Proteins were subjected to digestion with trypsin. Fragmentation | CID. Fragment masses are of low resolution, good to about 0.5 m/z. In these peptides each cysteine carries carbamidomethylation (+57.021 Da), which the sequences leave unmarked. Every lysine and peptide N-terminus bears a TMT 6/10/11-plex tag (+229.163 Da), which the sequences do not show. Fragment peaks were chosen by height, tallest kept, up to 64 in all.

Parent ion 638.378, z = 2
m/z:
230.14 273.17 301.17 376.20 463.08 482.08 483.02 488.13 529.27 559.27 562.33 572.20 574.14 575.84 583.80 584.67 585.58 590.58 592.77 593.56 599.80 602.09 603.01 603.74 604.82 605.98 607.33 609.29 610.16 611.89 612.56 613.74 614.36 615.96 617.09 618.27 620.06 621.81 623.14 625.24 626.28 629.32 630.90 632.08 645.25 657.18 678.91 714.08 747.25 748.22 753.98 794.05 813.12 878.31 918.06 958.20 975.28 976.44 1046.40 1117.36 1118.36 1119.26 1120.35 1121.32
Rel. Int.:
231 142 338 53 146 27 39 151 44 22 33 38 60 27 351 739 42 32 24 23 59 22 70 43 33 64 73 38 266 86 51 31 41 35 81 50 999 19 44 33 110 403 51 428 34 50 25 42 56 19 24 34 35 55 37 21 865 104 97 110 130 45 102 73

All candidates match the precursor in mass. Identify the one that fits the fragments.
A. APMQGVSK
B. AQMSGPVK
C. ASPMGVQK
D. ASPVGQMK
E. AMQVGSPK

Best fit: A

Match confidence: 0.99
Fragment assignments:
ion	m/z
a1	273.17
b1	301.17
y1	376.20
y2	463.08
y7^2+	488.13
b3	529.27
y3	562.33
precursor-H2O^2+	629.32
b4	657.18
b5	714.08
y5	747.25
y5 isotope	748.22
y6	878.31
y7	975.28
y7 isotope	976.44